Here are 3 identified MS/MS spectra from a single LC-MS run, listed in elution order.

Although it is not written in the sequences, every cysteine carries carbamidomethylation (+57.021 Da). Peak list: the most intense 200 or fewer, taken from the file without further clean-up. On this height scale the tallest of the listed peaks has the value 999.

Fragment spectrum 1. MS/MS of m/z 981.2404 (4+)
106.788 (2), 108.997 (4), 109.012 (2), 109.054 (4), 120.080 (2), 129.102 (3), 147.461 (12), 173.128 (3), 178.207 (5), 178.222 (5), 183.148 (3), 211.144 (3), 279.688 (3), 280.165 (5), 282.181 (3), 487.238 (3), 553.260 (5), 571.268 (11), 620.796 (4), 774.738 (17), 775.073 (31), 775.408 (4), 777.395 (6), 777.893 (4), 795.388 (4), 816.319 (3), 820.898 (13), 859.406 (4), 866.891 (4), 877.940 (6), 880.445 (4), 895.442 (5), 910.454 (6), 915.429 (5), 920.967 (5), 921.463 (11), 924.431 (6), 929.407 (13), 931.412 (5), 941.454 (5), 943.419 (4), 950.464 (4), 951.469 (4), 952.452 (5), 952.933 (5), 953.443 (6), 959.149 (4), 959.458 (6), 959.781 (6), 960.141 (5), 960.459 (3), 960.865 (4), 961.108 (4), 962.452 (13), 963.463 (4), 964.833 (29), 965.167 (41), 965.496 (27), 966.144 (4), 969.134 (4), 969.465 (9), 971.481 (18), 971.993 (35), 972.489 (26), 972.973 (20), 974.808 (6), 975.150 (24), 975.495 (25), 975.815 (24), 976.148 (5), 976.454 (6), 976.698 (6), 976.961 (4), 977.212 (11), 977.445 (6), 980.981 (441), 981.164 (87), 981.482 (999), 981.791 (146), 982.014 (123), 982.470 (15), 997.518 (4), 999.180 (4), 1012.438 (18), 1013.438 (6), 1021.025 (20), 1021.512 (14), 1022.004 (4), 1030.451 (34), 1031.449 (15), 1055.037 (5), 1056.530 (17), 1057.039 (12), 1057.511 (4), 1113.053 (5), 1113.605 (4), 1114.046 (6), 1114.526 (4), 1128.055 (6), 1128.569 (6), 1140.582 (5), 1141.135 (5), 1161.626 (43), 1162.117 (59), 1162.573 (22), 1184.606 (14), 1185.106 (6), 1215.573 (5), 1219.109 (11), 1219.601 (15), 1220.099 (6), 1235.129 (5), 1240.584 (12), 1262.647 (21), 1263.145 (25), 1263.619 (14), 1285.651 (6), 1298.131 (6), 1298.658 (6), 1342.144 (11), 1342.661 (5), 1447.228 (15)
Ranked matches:
1. APDEQGSMLTPLSASDPLAVTSLSSSSAHPFISNLHTR - 90%
Mods: none
Precursor error: +2.8 ppm
Share of listed intensity explained: 23%
Backbone bonds with an ion: 17 of 37
Order taken from the database: P2-D3, E4-M8, P11-L12, S22-L23, S25-R38
Peak identities:
mz,ion
120.080,F immonium
282.181,int(PLA)
571.268,int(PLSASD)
774.738,y22+++
775.073,y22+++ M+1
775.408,y22+++ M+2
777.395,y14++
777.893,y14++ M+1
816.319,b8+
820.898,y15++
910.454,y35++++
920.967,y17++
921.463,y17++ M+1
929.407,b9+
962.452,y18-H2O++
963.463,y37++++
964.833,y28+++
965.167,y28+++ M+1
965.496,y28+++ M+2
971.481,y18++
971.993,y18++ M+1
972.489,y18++ M+2
976.698,p-H2O++++
976.961,p-H2O++++ M+1
977.212,p-H2O++++ M+2
1012.438,b10-H2O+
1013.438,b10-H2O+ M+1
1021.025,y19++
1021.512,y19++ M+1
1022.004,y19++ M+2
1030.451,b10+
1031.449,b10+ M+1
1056.530,y20++
1057.039,y20++ M+1
1113.053,y21++
1161.626,y22++
1162.117,y22++ M+1
1219.109,y23++
1219.601,y23++ M+1
1220.099,y23++ M+2
1240.584,b12+
1262.647,y24++
1263.145,y24++ M+1
1298.131,y25++

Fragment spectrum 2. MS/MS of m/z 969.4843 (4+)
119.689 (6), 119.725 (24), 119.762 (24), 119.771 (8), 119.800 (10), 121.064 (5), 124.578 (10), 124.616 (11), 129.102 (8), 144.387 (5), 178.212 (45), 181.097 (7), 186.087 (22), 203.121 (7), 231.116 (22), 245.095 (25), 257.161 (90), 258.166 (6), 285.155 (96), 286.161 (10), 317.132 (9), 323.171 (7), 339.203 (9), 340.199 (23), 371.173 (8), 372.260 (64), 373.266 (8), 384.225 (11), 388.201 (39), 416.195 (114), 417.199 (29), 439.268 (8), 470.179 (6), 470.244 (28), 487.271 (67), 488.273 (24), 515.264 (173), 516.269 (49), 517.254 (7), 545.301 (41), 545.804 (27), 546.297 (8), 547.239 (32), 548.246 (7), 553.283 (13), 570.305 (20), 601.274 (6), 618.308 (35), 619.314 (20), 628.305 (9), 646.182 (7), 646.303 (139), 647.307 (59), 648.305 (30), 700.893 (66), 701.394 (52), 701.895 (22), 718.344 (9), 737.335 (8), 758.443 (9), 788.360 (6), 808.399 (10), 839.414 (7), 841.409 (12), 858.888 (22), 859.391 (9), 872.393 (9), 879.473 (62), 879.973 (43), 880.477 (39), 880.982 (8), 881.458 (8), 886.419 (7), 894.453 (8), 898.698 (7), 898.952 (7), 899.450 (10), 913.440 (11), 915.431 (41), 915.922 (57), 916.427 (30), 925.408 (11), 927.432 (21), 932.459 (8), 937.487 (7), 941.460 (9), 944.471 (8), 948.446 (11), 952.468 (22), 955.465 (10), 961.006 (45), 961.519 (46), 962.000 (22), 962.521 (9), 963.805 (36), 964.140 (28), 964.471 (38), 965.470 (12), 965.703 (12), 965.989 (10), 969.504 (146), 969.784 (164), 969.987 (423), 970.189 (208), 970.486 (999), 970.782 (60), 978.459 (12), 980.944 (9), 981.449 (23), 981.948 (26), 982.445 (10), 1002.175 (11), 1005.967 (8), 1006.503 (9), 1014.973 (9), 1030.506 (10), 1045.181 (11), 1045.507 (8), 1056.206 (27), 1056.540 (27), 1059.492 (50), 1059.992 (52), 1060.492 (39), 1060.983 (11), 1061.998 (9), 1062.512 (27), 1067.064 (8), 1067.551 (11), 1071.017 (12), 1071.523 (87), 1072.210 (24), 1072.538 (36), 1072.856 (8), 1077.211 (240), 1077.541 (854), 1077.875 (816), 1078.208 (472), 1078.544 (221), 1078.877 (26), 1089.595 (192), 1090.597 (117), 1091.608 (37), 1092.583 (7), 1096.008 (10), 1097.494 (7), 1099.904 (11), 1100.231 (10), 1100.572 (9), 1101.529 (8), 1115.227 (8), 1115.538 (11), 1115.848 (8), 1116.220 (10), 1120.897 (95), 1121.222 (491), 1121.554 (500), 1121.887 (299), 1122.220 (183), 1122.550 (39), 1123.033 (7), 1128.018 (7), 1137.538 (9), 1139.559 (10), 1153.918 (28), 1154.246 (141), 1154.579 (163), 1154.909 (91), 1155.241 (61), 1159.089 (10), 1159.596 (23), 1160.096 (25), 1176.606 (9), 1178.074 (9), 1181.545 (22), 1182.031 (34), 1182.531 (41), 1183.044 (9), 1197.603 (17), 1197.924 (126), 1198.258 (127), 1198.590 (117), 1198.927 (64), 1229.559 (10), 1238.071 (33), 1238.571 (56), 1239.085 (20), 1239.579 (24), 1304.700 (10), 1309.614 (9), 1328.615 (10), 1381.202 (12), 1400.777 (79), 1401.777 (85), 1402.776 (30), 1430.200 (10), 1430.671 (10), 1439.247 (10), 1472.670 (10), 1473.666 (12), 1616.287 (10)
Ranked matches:
1. AGGVMVMPEGADTVSRPSPDYPM(+15.99)LPTIPLSAFSDPKK - 90%
Mods: oxidation on M23
Precursor error: +2.3 ppm
Share of listed intensity explained: 45%
Backbone bonds with an ion: 15 of 36
Order taken from the database: A1-G3, P8-E9, G10-R16, P17-S18, P19-D20, P22-M23, P25-I27, P28-L29, S30-D34, P35-K37
Peak identities:
mz,ion
129.102,y1-H2O+
186.087,b3+
257.161,a4+
258.166,a4+ M+1
285.155,b4+
286.161,b4+ M+1
372.260,y3+
373.266,y3+ M+1
388.201,y7-NH3++
416.195,b5+
417.199,b5+ M+1
487.271,a6+
488.273,a6+ M+1
515.264,b6+
516.269,b6+ M+1
545.301,y10++
545.804,y10++ M+1
546.297,y10++ M+2
618.308,a7+
619.314,a7+ M+1
628.305,b7-H2O+
646.303,b7+
647.307,b7+ M+1
648.305,b7+ M+2
700.893,y13++
701.394,y13++ M+1
701.895,y13++ M+2
872.393,b9+
879.473,y8+
880.477,y8+ M+1
961.006,y17++
961.519,y17++ M+1
1059.492,b21++
1059.992,b21++ M+1
1060.492,b21++ M+2
1060.983,b21++ M+3
1067.064,y19++
1067.551,y19++ M+1
1077.211,y30+++
1077.541,y30+++ M+1
1077.875,y30+++ M+2
1078.208,y30+++ M+3
1089.595,y10+
1090.597,y10+ M+1
1091.608,y10+ M+2
1097.494,b12-H2O+
1120.897,y31+++
1153.918,y32+++
1159.089,y21++
1159.596,y21++ M+1
1160.096,y21++ M+2
1181.545,b23++
1182.031,b23++ M+1
1182.531,b23++ M+2
1183.044,b23++ M+3
1197.603,y33+++
1229.559,b24-NH3++
1238.071,b24++
1238.571,b24++ M+1
1239.085,b24++ M+2
1239.579,b24++ M+3
1328.615,b26-NH3++
1400.777,y13+
1401.777,y13+ M+1
1402.776,y13+ M+2

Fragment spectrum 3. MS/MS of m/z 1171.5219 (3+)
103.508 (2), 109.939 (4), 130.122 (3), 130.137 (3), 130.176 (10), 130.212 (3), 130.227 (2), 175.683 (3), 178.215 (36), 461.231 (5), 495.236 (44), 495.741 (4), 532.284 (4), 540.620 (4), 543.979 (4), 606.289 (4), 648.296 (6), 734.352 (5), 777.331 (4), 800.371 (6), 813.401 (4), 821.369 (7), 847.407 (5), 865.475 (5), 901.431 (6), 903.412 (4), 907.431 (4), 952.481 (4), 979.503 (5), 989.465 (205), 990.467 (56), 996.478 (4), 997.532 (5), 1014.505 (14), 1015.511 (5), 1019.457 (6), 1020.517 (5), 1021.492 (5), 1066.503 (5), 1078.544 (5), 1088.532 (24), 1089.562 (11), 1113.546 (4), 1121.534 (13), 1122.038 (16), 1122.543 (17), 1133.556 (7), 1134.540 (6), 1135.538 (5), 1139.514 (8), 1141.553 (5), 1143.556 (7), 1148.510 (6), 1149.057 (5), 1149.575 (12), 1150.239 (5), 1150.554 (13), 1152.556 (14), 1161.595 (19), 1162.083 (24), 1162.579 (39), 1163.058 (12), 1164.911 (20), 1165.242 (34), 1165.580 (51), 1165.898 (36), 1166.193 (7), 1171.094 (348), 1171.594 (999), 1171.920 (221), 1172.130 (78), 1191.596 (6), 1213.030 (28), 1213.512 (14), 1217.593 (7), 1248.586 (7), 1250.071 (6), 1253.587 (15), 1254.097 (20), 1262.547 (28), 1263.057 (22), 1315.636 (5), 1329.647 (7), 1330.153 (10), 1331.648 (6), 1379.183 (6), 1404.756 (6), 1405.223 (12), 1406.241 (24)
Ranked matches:
1. DEKENLATLFGDMEDLTDEEEVPASQSTENR - 90%
Mods: none
Precursor error: +0.5 ppm
Share of listed intensity explained: 22%
Backbone bonds with an ion: 11 of 30
Order taken from the database: D1-A7, G11-D18, P23-A24, S27-R31
Peak identities:
mz,ion
495.236,y9++
495.741,y9++ M+1
606.289,y5+
734.352,y6+
800.371,b7+
821.369,y7+
901.431,b8+
989.465,y9+
990.467,y9+ M+1
996.478,b9-H2O+
1014.505,b9+
1015.511,b9+ M+1
1019.457,b18++
1088.532,y10+
1139.514,b20-H2O++
1143.556,b10-H2O+
1148.510,b20++
1161.595,b10+
1165.898,p-NH3+++
1213.030,b21++
1213.512,b21++ M+1
1217.593,y11+
1250.071,y22++
1253.587,b22-H2O++
1254.097,b22-H2O++ M+1
1262.547,b22++
1263.057,b22++ M+1
1315.636,b12-H2O+
1329.647,y12-NH3+

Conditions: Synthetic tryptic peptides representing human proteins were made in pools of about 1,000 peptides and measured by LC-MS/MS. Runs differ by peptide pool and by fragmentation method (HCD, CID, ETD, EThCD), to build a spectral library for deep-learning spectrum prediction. The sample: run type: standard; material: synthetic tryptic peptide pool. The peptide ions were fragmented by HCD; the mass spectrometer was Orbitrap Fusion ETD. Sample: chemically synthesised peptides.